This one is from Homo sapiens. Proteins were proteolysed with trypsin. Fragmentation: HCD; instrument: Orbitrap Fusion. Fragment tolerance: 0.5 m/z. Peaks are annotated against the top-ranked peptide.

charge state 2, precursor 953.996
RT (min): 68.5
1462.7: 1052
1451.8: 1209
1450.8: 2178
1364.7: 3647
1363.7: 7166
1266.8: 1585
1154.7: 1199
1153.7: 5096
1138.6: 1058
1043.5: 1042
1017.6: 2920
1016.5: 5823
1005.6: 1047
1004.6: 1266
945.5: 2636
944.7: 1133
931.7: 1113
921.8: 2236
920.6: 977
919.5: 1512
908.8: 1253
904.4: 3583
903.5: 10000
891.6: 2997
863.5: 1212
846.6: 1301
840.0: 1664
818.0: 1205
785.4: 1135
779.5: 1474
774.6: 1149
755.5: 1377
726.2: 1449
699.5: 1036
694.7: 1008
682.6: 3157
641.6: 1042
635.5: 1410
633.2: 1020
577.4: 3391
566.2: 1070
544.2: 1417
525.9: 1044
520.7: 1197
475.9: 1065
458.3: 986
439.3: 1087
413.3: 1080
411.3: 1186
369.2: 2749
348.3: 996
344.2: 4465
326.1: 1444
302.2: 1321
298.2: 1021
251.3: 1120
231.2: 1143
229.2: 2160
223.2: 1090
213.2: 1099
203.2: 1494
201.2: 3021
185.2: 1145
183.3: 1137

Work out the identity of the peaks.
201.2 -> a2, 229.2 -> b2, 326.1 -> b3-H2O, 344.2 -> b3, 369.2 -> y3, 439.3 -> b4-H2O, 544.2 -> b5, 577.4 -> y10^2+, 641.6 -> b6, 682.6 -> y12^2+, 699.5 -> y6, 726.2 -> y13^2+, 840.0 -> y15^2+, 846.6 -> y7, 891.6 -> b8, 903.5 -> y8, 904.4 -> y8 iso1, 1004.6 -> b9, 1016.5 -> y9, 1017.6 -> y9 iso1, 1043.5 -> b10-H2O, 1153.7 -> y10, 1154.7 -> y10 iso1, 1266.8 -> y11, 1363.7 -> y12, 1364.7 -> y12 iso1, 1450.8 -> y13, 1451.8 -> y13 iso1

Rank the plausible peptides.
DIDLSPIHIGFGC[Carbamidomethyl]IPPR, 0.99

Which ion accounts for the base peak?
At m/z 903.5 the ion is y8, which denotes the last 8 residues (GFGCIPPR), charge 1+.

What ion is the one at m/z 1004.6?
The annotation at m/z 1004.6 is b9, which stands for the first 9 residues (DIDLSPIHI), charge 1+.

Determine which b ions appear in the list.
b2, b3, b5, b6, b8 and b9.